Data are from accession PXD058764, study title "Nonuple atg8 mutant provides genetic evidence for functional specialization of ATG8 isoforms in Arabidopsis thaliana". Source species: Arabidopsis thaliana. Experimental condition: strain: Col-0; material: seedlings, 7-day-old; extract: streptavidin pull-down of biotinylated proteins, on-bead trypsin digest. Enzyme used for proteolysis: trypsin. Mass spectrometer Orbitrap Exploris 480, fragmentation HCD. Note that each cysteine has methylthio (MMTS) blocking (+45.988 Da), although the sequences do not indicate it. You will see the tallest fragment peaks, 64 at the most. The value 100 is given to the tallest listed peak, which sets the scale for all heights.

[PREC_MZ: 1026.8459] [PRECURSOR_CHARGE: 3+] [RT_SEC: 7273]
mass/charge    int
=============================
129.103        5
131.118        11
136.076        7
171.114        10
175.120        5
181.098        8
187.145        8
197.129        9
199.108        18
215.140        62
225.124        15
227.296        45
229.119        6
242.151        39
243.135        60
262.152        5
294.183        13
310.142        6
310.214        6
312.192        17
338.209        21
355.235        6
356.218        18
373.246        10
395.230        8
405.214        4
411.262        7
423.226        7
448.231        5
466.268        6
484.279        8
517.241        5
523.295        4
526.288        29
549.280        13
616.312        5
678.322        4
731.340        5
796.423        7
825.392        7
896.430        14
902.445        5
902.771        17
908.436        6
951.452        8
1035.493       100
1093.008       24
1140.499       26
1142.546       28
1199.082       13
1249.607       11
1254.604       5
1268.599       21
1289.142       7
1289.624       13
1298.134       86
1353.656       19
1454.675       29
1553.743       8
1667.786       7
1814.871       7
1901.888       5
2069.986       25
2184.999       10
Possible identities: {"EIIQPTIVDPASFNVWKDEAFETWSR": 0.99}
Elemental formula: C142H208N34O43 | Calculated monoisotopic mass: 3077.5135 Da | Matched intensity: 82% | Cleavages seen: 22 of 25
Labelled peaks:
- internal PT-CO, 171.114
- y1+, 175.120
- internal PT-H2O, 181.098
- internal PT, 199.108
- a2+, 215.140
- b2-H2O+, 225.124
- internal IQ, 242.151
- b2+, 243.135
- y2+, 262.152
- internal PTI-H2O, 294.183
- internal PTI, 312.192
- b3-H2O+, 338.209
- internal IIQ, 355.235
- b3+, 356.218
- internal PTIV, 411.262
- y3+, 448.231
- b4-H2O+, 466.268
- b4+, 484.279
- internal PASFN, 517.241
- internal PTIVD, 526.288
- y4+, 549.280
- internal PASFNV, 616.312
- y5+, 678.322
- y6+, 825.392
- y7+, 896.430
- y15++, 951.452
- y17++, 1035.493
- y18++, 1093.008
- y9+, 1140.499
- y19++, 1142.546
- y20++, 1199.082
- y21++, 1249.607
- y10+, 1268.599
- y22-NH3++, 1289.624
- y22++, 1298.134
- y23-NH3++, 1353.656
- y11+, 1454.675
- y12+, 1553.743
- y13+, 1667.786
- y14+, 1814.871
- y15+, 1901.888
- y17+, 2069.986
- y18+, 2184.999